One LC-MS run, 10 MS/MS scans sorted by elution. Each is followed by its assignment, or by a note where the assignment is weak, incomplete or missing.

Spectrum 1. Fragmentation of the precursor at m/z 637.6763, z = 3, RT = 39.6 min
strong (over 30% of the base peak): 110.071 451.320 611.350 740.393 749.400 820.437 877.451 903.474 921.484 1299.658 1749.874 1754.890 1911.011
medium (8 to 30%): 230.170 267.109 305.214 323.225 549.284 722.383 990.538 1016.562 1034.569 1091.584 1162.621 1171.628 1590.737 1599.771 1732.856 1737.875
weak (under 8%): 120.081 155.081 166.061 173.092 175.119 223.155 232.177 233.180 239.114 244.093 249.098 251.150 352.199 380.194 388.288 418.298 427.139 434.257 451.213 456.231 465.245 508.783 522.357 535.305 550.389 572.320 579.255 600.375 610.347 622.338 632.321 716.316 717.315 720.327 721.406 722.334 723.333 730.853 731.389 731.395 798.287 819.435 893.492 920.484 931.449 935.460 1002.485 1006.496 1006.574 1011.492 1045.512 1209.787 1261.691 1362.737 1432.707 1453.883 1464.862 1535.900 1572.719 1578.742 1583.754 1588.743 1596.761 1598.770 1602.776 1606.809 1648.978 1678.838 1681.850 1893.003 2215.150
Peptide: [+304.2071]-EDTVATLHEC[+57.0215]K[+304.2071]
P(correct): 99%
Formula: C69[13C]14H137N17[15N]4O27S | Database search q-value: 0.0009 | Order not shown by the fragments: none
Matched peaks: 877.451 (y4); 110.071 (immonium H); 740.393 (y3); 611.350 (y2); 921.484 (b6); 820.437 (b5); 903.474 (b6-H2O); 749.400 (b4); 1911.011 (parent); 451.320 (y1); 1016.562 (b7-H2O); 1034.569 (b7); 549.284 (b2); 990.538 (y5); 1162.621 (y7); 1091.584 (y6); 1171.628 (b8); 305.214 (intact tag); 722.383 (y3-H2O); 267.109 (internal HE); 632.321 (b3-H2O); 731.389 (b4-H2O); 434.257 (b1); 1362.737 (y9); 721.406 (a4); 1006.574 (a7); 893.492 (a6); 239.114 (internal HE-CO); 251.150 (internal LH); 155.081 (internal AT-H2O); 622.338 (a3); 730.853 (b10 2+); 249.098 (internal HE-H2O); 223.155 (internal LH-CO); 380.194 (internal LHE); 352.199 (internal TLH); 1261.691 (y8); 173.092 (internal AT); 427.139 (internal HEC[+57.0215])

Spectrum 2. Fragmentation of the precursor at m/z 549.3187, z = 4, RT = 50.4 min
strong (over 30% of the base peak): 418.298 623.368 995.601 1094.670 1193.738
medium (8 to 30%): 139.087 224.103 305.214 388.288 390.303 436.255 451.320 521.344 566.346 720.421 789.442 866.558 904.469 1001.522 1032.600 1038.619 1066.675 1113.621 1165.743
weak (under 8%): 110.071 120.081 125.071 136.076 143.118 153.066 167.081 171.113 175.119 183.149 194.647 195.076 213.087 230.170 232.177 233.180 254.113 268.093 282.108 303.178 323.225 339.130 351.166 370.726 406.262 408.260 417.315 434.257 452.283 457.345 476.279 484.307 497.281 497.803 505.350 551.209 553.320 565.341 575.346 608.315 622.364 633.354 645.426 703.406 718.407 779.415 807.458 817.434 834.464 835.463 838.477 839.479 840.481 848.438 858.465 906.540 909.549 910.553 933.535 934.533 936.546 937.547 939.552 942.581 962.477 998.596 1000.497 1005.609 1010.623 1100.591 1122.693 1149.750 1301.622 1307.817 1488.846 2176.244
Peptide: [+304.2071]-EK[+304.2071]EVVPDS[-18.0106]PGDK[+304.2071]
P(correct): 75%
Other possibilities: [+304.2071]-EK[+304.2071]EVVPD[-18.0106]SPGDK[+304.2071] (15%)
Matched peaks, assuming the first: 1094.670 (b4); 995.601 (b3); 1193.738 (b5); 623.368 (y3); 451.320 (y1); 1066.675 (a4); 789.442 (y5); 566.346 (y2); 139.087 (internal S[-18.0106]P-CO); 1165.743 (a5); 305.214 (intact tag); 904.469 (y6); 866.558 (b2); 720.421 (y4); 224.103 (internal S[-18.0106]PG); 1001.522 (y7); 167.081 (internal S[-18.0106]P); 703.406 (b7 2+); 434.257 (b1); 339.130 (internal DS[-18.0106]PG); 406.262 (a1); 213.087 (internal PD); 282.108 (internal PDS[-18.0106]); 551.209 (internal PDS[-18.0106]PGD); 1100.591 (y8)

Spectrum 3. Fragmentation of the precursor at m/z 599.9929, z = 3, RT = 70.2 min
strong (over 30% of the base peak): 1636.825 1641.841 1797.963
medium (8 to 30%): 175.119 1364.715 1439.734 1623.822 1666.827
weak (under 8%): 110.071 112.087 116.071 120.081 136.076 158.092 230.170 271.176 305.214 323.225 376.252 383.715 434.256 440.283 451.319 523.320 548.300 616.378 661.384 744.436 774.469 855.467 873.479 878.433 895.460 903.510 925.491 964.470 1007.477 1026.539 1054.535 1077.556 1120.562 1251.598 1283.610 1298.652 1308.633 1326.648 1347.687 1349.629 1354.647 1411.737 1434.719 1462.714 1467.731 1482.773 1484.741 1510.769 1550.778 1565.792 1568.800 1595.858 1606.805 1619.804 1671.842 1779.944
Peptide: [+304.2071]-ENLLEEQGSIALR + a sodium ion in place of a proton (+21.982 Da) (site open)
P(correct): 90%
Matched peaks: 1797.963 (parent); 175.119 (y1); 1439.734 (b10); 1364.715 (y12); 1510.769 (b11); 1326.648 (b9); 744.436 (y7); 873.479 (y8); 1411.737 (a10); 661.384 (b3); 548.300 (b2); 1347.687 (y12-NH3); 1007.477 (y9-NH3); 158.092 (y1-NH3); 1120.562 (y10-NH3); 1298.652 (a9); 616.378 (y6); 1026.539 (a6); 1482.773 (a11); 434.256 (b1); 1054.535 (b6); 271.176 (y2-NH3); 855.467 (y8-H2O); 305.214 (intact tag); 112.087 (immonium R-NH3); 925.491 (b5); 774.469 (b4); 1308.633 (b9-H2O)

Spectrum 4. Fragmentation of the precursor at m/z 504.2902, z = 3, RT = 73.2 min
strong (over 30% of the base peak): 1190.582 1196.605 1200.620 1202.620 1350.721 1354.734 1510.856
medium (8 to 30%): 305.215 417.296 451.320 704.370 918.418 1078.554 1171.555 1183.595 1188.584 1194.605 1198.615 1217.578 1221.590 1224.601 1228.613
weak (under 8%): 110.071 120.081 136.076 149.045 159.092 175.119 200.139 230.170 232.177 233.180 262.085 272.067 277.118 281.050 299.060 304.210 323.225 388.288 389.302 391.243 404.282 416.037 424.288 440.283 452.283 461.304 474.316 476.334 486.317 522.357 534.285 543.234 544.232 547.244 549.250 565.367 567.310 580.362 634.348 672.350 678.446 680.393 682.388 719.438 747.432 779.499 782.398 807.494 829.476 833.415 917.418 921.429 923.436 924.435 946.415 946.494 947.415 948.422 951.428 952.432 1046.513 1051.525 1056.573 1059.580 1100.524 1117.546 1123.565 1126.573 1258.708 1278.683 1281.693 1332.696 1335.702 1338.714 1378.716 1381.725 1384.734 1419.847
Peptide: [+304.2071]-FLLEAC[+57.0215]K[+304.2071] and a sodium ion in place of a proton (+21.982 Da), position not fixed by the fragments
P(correct): 40%
Matched peaks: 1510.856 (parent); 305.215 (intact tag); 451.320 (y1); 452.283 (b1); 120.081 (immonium F); 565.367 (b2); 678.446 (b3); 1059.580 (y6); 682.388 (y3); 424.288 (a1); 946.494 (y5); 829.476 (b4); 833.415 (y4)

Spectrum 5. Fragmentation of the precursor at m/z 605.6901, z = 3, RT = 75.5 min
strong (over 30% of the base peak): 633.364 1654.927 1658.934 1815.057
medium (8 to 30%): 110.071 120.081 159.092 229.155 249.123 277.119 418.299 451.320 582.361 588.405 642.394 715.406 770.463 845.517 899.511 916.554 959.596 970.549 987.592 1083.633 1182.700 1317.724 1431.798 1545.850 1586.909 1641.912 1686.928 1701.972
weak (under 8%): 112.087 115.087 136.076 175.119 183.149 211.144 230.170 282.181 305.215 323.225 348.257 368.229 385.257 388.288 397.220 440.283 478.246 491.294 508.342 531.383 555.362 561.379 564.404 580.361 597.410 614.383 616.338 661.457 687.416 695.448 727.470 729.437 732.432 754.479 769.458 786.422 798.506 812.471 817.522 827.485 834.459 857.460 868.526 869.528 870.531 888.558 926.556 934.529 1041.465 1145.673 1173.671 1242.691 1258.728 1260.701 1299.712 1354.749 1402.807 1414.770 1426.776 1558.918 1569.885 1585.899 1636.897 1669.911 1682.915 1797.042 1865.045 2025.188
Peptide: [+304.2071]-RGDVLAAWSGIRPL
P(correct): 99%
Formula: C76[13C]7H136N22[15N]2O21 | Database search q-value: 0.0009 | Order not shown by the fragments: G2-D3, P13-L14
Matched peaks: 1815.057 (parent); 633.364 (b3); 642.394 (y6); 987.592 (b7); 970.549 (y9); 159.092 (immonium W); 899.511 (y8); 1182.700 (y11); 916.554 (b6); 1317.724 (b10); 1586.909 (b12); 229.155 (y2); 1083.633 (y10); 715.406 (b4-NH3); 959.596 (a7); 845.517 (b5); 555.362 (y5); 616.338 (b3-NH3); 732.432 (b4); 888.558 (a6); 1354.749 (y13); 1173.671 (b8); 1299.712 (b10-H2O); 817.522 (a5); 305.215 (intact tag); 368.229 (y3-NH3); 1145.673 (a8); 1260.701 (b9); 112.087 (immonium R-NH3); 1569.885 (b12-NH3); 1558.918 (a12); 211.144 (y2-H2O); 385.257 (y3); 1242.691 (b9-H2O)

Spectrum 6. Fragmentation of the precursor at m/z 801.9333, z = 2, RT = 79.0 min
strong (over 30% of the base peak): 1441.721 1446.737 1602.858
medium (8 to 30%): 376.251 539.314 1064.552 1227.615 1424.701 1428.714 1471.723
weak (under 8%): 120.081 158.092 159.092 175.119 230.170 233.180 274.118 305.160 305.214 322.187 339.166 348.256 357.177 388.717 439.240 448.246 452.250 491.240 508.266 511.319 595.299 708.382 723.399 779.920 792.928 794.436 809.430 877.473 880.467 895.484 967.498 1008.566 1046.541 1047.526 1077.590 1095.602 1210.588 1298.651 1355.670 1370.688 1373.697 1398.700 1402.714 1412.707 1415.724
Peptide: [+304.2071]-AYPSATISWFR
P(correct): 99%
Formula: C70[13C]7H112N16[15N]2O19 | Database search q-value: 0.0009 | Order not shown by the fragments: none
Matched peaks: 1602.858 (parent); 1064.552 (y9); 376.251 (b1); 1227.615 (y10); 539.314 (b2); 175.119 (y1); 895.484 (b6); 348.256 (a1); 159.092 (immonium W); 305.160 (y2-NH3); 511.319 (a2); 305.214 (intact tag); 1095.602 (b8); 794.436 (b5); 1077.590 (b8-H2O); 595.299 (y4); 877.473 (b6-H2O); 967.498 (y8); 1008.566 (b7); 1047.526 (y9-NH3); 880.467 (y7); 792.928 (parent-H2O 2+); 809.430 (y6); 120.081 (immonium F); 708.382 (y5); 723.399 (b4); 322.187 (y2); 1046.541 (y9-H2O); 491.240 (y3-NH3); 357.177 (internal PSAT); 508.266 (y3); 1210.588 (y10-NH3); 158.092 (y1-NH3)

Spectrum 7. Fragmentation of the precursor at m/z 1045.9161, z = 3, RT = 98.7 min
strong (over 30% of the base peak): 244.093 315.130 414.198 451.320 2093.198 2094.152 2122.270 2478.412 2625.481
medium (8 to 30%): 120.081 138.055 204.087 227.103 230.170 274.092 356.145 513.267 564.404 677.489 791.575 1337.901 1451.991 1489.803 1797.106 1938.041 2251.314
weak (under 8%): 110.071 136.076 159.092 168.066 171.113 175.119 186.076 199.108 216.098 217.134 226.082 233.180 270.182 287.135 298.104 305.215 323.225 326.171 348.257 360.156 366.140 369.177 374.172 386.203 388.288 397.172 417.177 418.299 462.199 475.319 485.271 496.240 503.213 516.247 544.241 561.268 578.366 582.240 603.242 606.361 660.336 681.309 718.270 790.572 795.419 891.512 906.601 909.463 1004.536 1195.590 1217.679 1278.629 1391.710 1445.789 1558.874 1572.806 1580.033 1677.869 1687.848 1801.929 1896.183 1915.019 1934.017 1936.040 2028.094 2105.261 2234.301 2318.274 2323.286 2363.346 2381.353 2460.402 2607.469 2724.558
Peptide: NEAVVFPEEPEVSEELK[+304.2071]DLILK[+304.2071]
P(correct): 99%
Formula: C130[13C]14H233N27[15N]4O45 | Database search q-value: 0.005 | Order not shown by the fragments: N1-E2, P7-E14, E15-L16, K17-D18
Matched peaks: 315.130 (b3); 414.198 (b4); 244.093 (b2); 451.320 (y1); 564.404 (y2); 513.267 (b5); 356.145 (internal PEE); 677.489 (y3); 1337.901 (y6); 120.081 (immonium F); 305.215 (intact tag); 386.203 (a4); 790.572 (y4); 397.172 (b4-NH3); 216.098 (a2); 503.213 (internal FPEE); 582.240 (internal PEEPE); 226.082 (b2-H2O); 298.104 (b3-NH3); 270.182 (internal AVV); 660.336 (b6); 1580.033 (y8); 681.309 (internal PEEPEV); 287.135 (a3); 326.171 (internal PEV); 496.240 (b5-NH3); 485.271 (a5); 374.172 (internal FPE)

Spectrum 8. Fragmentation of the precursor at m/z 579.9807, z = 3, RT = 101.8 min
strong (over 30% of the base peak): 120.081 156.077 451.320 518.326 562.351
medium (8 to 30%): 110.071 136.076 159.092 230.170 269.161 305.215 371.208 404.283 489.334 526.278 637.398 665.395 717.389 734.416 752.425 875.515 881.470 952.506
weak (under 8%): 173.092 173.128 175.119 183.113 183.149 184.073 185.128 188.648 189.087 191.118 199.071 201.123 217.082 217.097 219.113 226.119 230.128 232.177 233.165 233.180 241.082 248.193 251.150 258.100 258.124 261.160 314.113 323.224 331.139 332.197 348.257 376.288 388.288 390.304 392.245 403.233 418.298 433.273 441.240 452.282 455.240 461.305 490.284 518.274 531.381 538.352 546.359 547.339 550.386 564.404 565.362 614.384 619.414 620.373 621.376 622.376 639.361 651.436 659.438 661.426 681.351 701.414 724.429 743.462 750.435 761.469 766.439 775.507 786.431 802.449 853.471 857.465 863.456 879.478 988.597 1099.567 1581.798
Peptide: [+304.2071]-VNFSEAFIAWIH
P(correct): 99%
Formula: C78[13C]7H121N17[15N]2O20 | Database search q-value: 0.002 | Order not shown by the fragments: none
Matched peaks: 120.081 (immonium F); 518.326 (b2); 156.077 (y1); 734.416 (b4-H2O); 665.395 (b3); 404.283 (b1); 881.470 (b5); 110.071 (immonium H); 952.506 (b6); 269.161 (y2); 305.215 (intact tag); 526.278 (y4); 159.092 (immonium W); 752.425 (b4); 637.398 (a3); 371.208 (internal IAW); 258.124 (internal AW); 332.197 (internal AFI); 863.456 (b5-H2O); 199.071 (internal SE-H2O); 639.361 (y5); 455.240 (y3); 217.082 (internal SE); 261.160 (internal FI); 233.165 (internal FI-CO); 191.118 (internal AF-CO); 376.288 (a1); 786.431 (y6); 857.465 (y7); 518.274 (internal FIAW); 1099.567 (b7); 251.150 (y2-H2O); 219.113 (internal AF); 403.233 (internal AFIA); 189.087 (internal SE-CO); 185.128 (internal IA); 853.471 (a5); 230.128 (internal AW-CO); 724.429 (a4)

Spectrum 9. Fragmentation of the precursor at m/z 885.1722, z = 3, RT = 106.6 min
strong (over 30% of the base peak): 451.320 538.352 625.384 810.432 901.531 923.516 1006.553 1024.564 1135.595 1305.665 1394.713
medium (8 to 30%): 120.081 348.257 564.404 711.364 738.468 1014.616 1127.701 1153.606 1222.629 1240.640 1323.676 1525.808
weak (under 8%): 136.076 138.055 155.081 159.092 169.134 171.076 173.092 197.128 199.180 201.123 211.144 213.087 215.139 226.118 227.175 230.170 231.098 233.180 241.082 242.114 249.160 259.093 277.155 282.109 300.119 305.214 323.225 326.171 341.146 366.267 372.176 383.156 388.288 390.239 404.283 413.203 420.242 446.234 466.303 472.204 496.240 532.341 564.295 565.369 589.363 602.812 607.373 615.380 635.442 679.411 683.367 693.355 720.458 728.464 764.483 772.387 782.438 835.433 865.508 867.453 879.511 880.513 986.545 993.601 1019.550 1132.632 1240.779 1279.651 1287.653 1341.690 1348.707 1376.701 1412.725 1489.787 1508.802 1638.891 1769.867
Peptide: [+304.2071]-DGSFVLTESTAILIYLSSK[+304.2071] selected as M+1
P(correct): 99%
Formula: C109[13C]14H200N22[15N]4O37 | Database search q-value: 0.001 | Order not shown by the fragments: G2-S3
Matched peaks: 1394.713 (b11-H2O); 1135.595 (b8-H2O); 923.516 (b6); 810.432 (b5); 625.384 (y3); 451.320 (y1); 1006.553 (b7-H2O); 1024.564 (b7); 901.531 (y5); 538.352 (y2); 1153.606 (b8); 738.468 (y4); 1323.676 (b10-H2O); 711.364 (b4); 1014.616 (y6); 1525.808 (b12); 1240.640 (b9); 1222.629 (b9-H2O); 120.081 (immonium F); 1127.701 (y7); 1412.725 (b11); 136.076 (immonium Y); 231.098 (internal TE); 305.214 (intact tag); 197.128 (internal LT-H2O); 1638.891 (b13); 1240.779 (y8); 607.373 (y3-H2O); 227.175 (internal IL); 1341.690 (b10); 213.087 (internal TE-H2O); 215.139 (internal LT); 277.155 (internal IY); 390.239 (internal LIY); 564.295 (b3); 420.242 (b1); 249.160 (internal IY-CO); 199.180 (internal IL-CO); 720.458 (y4-H2O); 201.123 (internal LS); 155.081 (internal TA-H2O); 782.438 (a5); 693.355 (b4-H2O); 683.367 (a4); 173.092 (internal TA)

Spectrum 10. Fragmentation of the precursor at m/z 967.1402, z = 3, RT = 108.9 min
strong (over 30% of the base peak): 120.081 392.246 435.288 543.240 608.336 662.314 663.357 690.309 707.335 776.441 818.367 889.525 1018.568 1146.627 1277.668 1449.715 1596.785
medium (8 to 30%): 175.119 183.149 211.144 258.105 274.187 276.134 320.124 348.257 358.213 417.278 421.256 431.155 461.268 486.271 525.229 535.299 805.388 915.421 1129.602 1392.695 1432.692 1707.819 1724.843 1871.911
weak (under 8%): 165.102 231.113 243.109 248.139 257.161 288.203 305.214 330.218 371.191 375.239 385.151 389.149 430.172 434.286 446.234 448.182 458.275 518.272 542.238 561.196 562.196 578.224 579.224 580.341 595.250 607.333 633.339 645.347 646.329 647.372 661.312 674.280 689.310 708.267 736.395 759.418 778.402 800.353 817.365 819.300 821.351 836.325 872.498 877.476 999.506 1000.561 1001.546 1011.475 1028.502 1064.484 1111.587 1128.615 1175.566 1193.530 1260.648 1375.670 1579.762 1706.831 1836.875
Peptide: [+304.2071]-SC[+47.9847]FQPLFQFGDMQEIIQNFVR
P(correct): 90%
Formula: C124[13C]7H196N30[15N]2O38S2 | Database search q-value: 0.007 | Order not shown by the fragments: none
Matched peaks: 690.309 (b3); 818.367 (b4); 1449.715 (y12); 543.240 (b2); 776.441 (y6); 120.081 (immonium F); 1018.568 (y8); 889.525 (y7); 662.314 (a3); 1596.785 (y13); 663.357 (y5); 1146.627 (y9); 1277.668 (y10); 392.246 (b1); 183.149 (internal PL-CO); 276.134 (internal FQ); 535.299 (y4); 175.119 (y1); 915.421 (b5); 1392.695 (y11); 211.144 (internal PL); 486.271 (internal FQPL); 525.229 (b2-H2O); 1724.843 (y14); 1129.602 (y9-NH3); 1707.819 (y14-NH3); 320.124 (internal FGD); 421.256 (y3); 1432.692 (b9-H2O); 1871.911 (y15); 274.187 (y2); 358.213 (internal PLF); 1028.502 (b6); 646.329 (y5-NH3); 1579.762 (y13-NH3); 633.339 (internal PLFQF); 1706.831 (y14-H2O); 1128.615 (y9-H2O); 448.182 (internal QFGD); 518.272 (y4-NH3); 248.139 (internal FQ-CO); 389.149 (internal MQE); 1001.546 (y8-NH3); 1260.648 (y10-NH3); 305.214 (intact tag); 1375.670 (y11-NH3); 800.353 (b4-H2O); 371.191 (internal QEI); 872.498 (y7-NH3); 1000.561 (y8-H2O); 759.418 (y6-NH3); 257.161 (y2-NH3); 1011.475 (b6-NH3); 243.109 (internal QN); 1175.566 (b7)

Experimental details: Material from Rattus norvegicus was analysed. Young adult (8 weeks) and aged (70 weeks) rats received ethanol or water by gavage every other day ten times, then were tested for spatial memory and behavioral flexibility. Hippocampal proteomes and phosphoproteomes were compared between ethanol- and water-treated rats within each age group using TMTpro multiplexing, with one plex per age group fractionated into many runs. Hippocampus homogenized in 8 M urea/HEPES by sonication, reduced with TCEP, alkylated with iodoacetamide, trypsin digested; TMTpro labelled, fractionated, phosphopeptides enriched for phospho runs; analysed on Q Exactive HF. The sample: material: hippocampus; time: young adult (8 weeks old at start); tmt mix: ethanol gavage and water gavage rats; fraction: 16. The enzyme used for digestion was trypsin. Spectra were acquired on Q Exactive HF.